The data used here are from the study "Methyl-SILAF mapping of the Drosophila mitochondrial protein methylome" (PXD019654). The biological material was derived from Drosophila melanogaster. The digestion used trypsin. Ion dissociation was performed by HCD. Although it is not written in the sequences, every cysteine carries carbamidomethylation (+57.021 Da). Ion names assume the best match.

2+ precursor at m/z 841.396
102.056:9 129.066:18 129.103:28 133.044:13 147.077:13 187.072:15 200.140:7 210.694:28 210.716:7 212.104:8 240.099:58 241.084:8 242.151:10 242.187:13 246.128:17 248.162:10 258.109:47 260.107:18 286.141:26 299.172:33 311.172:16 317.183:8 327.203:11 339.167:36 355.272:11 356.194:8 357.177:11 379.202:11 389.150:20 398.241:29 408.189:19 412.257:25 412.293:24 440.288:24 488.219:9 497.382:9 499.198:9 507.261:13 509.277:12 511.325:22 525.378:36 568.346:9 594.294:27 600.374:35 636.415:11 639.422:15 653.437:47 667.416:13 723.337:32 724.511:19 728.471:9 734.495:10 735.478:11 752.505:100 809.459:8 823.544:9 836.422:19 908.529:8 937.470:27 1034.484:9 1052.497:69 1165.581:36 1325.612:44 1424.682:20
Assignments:
248.162  y2
379.202  y3
507.261  y5
594.294  y6
723.337  y7
836.422  y8
937.470  y9
1052.497  y10
1165.581  y11
1325.612  y12
1424.682  y13
258.109  b2
357.177  b3
129.103  y1-H2O
1034.484  y10-H2O
240.099  b2-H2O
241.084  b2-NH3
339.167  b3-H2O
499.198  b4-H2O
102.056  a1
260.107  internal GAM
389.150  internal CID
488.219  internal VCID
133.044  C(cam) immonium
Best hit: EQVCIDTIESGAMTK
Probability: 0.99
PTMs: only the fixed ones; Bonds covered: 11 of 14; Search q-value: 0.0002; Measured neutral mass: 1680.777 Da; Termini: one end was not made by the enzyme